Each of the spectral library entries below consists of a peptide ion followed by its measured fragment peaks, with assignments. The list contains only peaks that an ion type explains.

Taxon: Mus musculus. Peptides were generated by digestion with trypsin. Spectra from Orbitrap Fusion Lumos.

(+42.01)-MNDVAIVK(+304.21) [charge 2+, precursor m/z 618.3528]
146.063	15 <a1>
174.058	30 <b1>
202.082	17 <int. ND-CO>
230.077	73 <int. ND>
288.101	19 <b2>
305.214	42 <intact tag>
329.145	13 <int. NDV>
403.127	97 <b3>
451.319	100 <y1>
474.201	17 <a4>
502.195	40 <b4>
550.387	67 <y2>
573.232	9 <b5>
663.471	25 <y3>
734.508	33 <y4>
Match confidence: firm

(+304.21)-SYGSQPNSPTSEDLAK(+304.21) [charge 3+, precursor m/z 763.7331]
136.075	13 <imm Y>
212.102	21 <int. PN>
299.134	12 <int. PNS>
305.214	52 <intact tag>
392.246	23 <b1>
451.319	100 <y1>
522.356	71 <y2>
555.308	16 <b2>
612.329	21 <b3>
635.440	21 <y3>
671.366	11 <a4>
681.351	12 <b4-H2O>
699.361	29 <b4>
750.466	20 <y4>
799.424	29 <a5>
809.409	25 <b5-H2O>
827.420	73 <b5>
966.538	12 <y6>
1164.639	12 <y8>
Match confidence: firm

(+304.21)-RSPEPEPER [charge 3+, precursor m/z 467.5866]
158.092	10 <y1-NH3>
175.119	69 <y1>
199.108	17 <int. PE-CO>
227.102	29 <int. PE>
231.161	14 <b1++>
305.214	10 <intact tag>
384.188	36 <y3-NH3>
401.214	76 <y3>
520.352	12 <a2>
531.321	47 <b2-NH3>
627.310	100 <y5>
738.341	9 <y6-H2O>
746.448	22 <a4>
757.416	8 <b4-NH3>
774.443	34 <b4>
853.404	33 <y7>
940.436	27 <y8>
972.543	23 <a6>
1000.538	36 <b6>
Match confidence: firm

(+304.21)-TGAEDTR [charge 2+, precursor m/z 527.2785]
112.087	2 <imm R-NH3>
158.092	6 <y1-NH3>
175.119	17 <y1>
258.156	3 <y2-H2O>
259.140	6 <y2-NH3>
276.166	100 <y2>
305.214	3 <intact tag>
374.167	1 <y3-NH3>
391.193	4 <y3>
406.262	3 <b1>
463.283	4 <b2>
506.326	2 <a3>
534.320	6 <b3>
648.294	3 <y6>
663.363	6 <b4>
778.389	23 <b5>
1053.549	18 <precursor>
Match confidence: firm